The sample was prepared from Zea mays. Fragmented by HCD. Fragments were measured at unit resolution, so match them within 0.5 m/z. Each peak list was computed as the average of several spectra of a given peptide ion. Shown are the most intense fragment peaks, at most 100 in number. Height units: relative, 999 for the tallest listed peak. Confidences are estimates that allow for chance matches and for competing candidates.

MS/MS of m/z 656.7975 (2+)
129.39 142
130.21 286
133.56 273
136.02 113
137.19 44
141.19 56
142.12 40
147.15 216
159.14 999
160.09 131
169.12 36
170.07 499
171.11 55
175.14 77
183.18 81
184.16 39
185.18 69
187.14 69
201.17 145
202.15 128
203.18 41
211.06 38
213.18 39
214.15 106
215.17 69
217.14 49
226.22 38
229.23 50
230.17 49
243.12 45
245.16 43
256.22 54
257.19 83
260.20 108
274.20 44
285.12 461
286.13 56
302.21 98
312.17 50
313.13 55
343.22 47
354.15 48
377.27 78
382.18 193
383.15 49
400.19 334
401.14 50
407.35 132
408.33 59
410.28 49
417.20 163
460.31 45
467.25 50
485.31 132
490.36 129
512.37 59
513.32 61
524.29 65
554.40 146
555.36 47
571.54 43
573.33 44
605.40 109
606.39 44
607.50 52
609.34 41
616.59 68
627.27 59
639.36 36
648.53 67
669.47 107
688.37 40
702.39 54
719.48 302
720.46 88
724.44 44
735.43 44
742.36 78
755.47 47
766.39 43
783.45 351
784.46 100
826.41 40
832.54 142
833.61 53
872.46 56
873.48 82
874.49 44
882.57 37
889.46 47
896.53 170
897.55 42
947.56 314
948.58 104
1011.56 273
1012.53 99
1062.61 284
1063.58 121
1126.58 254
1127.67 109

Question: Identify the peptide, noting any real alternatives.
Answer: WDDINDM[Oxidation]FLK, probability 99%

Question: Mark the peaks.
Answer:
y1: 147.15
y2: 260.20
y3: 407.35
y4: 554.40
y5: 669.47
y6: 783.45
y7: 896.53
y8: 1011.56
y9: 1126.58
b2: 302.21
b3: 417.20
y1-NH3: 130.21
y6-NH3: 766.39
b4-H2O: 512.37
b5-NH3: 627.27
b6-NH3: 742.36
b7-NH3: 889.46
a2: 274.20
y4+i: 555.36
y6+i: 784.46
y7+i: 897.55
y8+i: 1012.53
y9+i: 1127.67

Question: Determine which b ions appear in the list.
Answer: b2 and b3.

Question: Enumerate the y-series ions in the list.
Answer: y1, y2, y3, y4, y5, y6, y7, y8 and y9.